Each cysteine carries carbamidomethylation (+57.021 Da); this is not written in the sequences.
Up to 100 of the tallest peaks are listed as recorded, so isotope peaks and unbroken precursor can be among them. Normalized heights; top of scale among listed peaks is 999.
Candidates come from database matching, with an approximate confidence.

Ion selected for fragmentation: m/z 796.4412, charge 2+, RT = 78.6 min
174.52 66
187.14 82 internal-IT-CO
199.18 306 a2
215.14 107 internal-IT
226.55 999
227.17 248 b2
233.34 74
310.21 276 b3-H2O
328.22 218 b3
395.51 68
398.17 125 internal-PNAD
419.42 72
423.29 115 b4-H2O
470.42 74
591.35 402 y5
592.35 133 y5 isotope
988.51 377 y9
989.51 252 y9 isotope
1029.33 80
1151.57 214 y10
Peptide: IITIYPNADPSFIK
Confidence: 90%
Formula: C76H118N16O21 | Theoretical neutral mass: 1590.8657 Da | Precursor mass error: +1.3 ppm | Share of listed intensity explained: 67% | Bonds covered: 5 of 13 | From protein: Amino acid/amide ABC transporter substrate-binding protein, HAAT family (SAMN02745226_00639, A0A1M7S888) | Measured neutral mass: 1590.868 Da | Order taken from the database: P6-D9, P10-K14

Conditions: Sample species: Fervidobacterium gondwanense DSM 13020. The proteins were cleaved with trypsin. Instrument: Orbitrap Exploris 480.